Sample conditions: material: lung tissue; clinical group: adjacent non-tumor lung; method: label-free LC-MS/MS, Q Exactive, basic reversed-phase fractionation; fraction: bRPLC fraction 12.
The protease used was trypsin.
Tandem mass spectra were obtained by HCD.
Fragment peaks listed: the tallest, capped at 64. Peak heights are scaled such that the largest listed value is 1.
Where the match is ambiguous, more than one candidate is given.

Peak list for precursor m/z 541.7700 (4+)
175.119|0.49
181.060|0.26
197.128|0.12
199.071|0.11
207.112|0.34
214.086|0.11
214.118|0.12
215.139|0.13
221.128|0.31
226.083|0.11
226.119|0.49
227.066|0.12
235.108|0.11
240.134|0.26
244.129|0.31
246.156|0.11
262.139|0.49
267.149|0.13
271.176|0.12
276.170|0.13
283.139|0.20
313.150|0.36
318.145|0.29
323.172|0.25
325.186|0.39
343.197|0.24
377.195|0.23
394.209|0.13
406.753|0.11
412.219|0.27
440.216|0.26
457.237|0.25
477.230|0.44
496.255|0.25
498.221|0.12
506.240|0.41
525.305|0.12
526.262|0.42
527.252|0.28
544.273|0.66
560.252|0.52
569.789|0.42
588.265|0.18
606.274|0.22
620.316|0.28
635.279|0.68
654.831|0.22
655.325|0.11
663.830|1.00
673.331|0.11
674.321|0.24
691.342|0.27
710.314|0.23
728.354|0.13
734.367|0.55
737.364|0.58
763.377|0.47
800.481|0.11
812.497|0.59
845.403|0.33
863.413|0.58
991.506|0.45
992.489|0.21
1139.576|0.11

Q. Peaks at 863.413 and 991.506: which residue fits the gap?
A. A difference of 128.093 is observed; it matches lysine (K), residue mass 128.095.

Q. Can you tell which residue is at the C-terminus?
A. K, that is, lysine.

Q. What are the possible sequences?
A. DKVNSFFSTFKEKESQDK
Posterior probability: 99%
Not ruled out: nothing close

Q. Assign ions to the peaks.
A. 262.139 is y2, 477.230 is y4, 606.274 is y5, 734.367 is y6, 863.413 is y7, 991.506 is y8, 496.255 is y8^2, 569.789 is y9^2, 620.316 is y10^2, 663.830 is y11^2, 737.364 is y12^2, 244.129 is b2, 343.197 is b3, 457.237 is b4, 544.273 is b5, 691.342 is b6, 588.265 is y5-H2O, 845.403 is y7-H2O, 654.831 is y11-H2O^2, 728.354 is y12-H2O^2, 226.119 is b2-H2O, 325.186 is b3-H2O, 440.216 is b4-NH3, 526.262 is b5-H2O, 674.321 is b6-NH3, 207.112 is int SF-CO, 214.118 is int VN, 235.108 is int SF, 276.170 is int FK